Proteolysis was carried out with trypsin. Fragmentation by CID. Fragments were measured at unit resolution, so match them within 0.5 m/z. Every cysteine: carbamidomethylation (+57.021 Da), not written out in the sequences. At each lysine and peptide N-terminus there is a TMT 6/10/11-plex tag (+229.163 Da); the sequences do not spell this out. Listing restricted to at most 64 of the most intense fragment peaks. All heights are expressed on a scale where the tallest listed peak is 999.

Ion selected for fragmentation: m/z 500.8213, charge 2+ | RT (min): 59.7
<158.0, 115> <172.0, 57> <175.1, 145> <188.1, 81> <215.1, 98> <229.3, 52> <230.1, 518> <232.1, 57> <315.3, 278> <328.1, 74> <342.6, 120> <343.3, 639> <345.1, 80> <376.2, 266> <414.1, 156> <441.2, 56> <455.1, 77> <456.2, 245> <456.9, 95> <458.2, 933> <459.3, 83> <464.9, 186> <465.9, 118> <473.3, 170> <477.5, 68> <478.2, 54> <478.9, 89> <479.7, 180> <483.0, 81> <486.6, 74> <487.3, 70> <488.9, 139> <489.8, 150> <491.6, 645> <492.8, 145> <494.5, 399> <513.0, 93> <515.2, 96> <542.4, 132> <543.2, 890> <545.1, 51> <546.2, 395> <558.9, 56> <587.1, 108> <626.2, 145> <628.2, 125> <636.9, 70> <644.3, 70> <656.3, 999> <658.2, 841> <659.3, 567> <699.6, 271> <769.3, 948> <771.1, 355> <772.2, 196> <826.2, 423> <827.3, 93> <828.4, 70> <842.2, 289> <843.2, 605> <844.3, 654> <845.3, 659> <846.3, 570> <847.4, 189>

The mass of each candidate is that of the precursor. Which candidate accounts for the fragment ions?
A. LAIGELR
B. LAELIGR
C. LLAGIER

B, sequence LAELIGR.

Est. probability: 0.98
Fragment ions: {"y1": 175.1, "y2": 232.1, "a1": 315.3, "y3-NH3": 328.1, "b1": 343.3, "y3": 345.1, "b2": 414.1, "y4-NH3": 441.2, "y4": 458.2, "y4 isotope": 459.3, "precursor-H2O++": 491.6, "a3": 515.2, "b3": 543.2, "y5": 587.1, "b4": 656.3, "y6": 658.2, "b5": 769.3}